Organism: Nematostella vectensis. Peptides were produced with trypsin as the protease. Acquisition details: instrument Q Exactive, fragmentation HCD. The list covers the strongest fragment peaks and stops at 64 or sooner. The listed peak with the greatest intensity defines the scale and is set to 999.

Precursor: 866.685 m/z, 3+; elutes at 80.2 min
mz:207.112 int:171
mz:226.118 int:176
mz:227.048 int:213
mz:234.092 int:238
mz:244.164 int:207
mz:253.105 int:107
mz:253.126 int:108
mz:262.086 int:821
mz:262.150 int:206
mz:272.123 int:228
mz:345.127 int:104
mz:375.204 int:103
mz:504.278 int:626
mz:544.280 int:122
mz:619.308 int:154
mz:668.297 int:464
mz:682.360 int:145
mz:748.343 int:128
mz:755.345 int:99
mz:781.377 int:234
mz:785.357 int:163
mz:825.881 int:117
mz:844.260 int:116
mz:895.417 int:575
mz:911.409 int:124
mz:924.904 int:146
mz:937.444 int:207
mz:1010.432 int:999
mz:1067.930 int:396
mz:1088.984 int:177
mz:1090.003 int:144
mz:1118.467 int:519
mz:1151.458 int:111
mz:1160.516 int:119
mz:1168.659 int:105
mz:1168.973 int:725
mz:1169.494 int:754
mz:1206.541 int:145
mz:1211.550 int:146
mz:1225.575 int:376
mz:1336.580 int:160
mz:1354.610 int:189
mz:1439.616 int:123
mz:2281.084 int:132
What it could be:
* TC(cam)TTDGDDYTNESKDFEDSLER (high, 99%)
Share of listed intensity explained: 54%
Bond coverage: 11 of 21
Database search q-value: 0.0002
Order taken from the database: T1-C2, D5-Y9, T10-N11, S13-K14, S19-R22
Peaks accounted for:
mz:207.112 int:171 unassigned
mz:226.118 int:176 unassigned
mz:227.048 int:213 unassigned
mz:234.092 int:238 a2
mz:244.164 int:207 unassigned
mz:253.105 int:107 unassigned
mz:253.126 int:108 unassigned
mz:262.086 int:821 b2
mz:262.150 int:206 unassigned
mz:272.123 int:228 unassigned
mz:345.127 int:104 b3-H2O
mz:375.204 int:103 unassigned
mz:504.278 int:626 y4
mz:544.280 int:122 unassigned
mz:619.308 int:154 y5
mz:668.297 int:464 unassigned
mz:682.360 int:145 unassigned
mz:748.343 int:128 y6
mz:755.345 int:99 unassigned
mz:781.377 int:234 unassigned
mz:785.357 int:163 y13^2
mz:825.881 int:117 unassigned
mz:844.260 int:116 unassigned
mz:895.417 int:575 y7
mz:911.409 int:124 unassigned
mz:924.904 int:146 unassigned
mz:937.444 int:207 unassigned
mz:1010.432 int:999 y8
mz:1067.930 int:396 y18^2
mz:1088.984 int:177 unassigned
mz:1090.003 int:144 unassigned
mz:1118.467 int:519 y19^2
mz:1151.458 int:111 unassigned
mz:1160.516 int:119 unassigned
mz:1168.659 int:105 unassigned
mz:1168.973 int:725 y20^2
mz:1169.494 int:754 unassigned
mz:1206.541 int:145 unassigned
mz:1211.550 int:146 unassigned
mz:1225.575 int:376 y10
mz:1336.580 int:160 y11-H2O
mz:1354.610 int:189 y11
mz:1439.616 int:123 unassigned
mz:2281.084 int:132 unassigned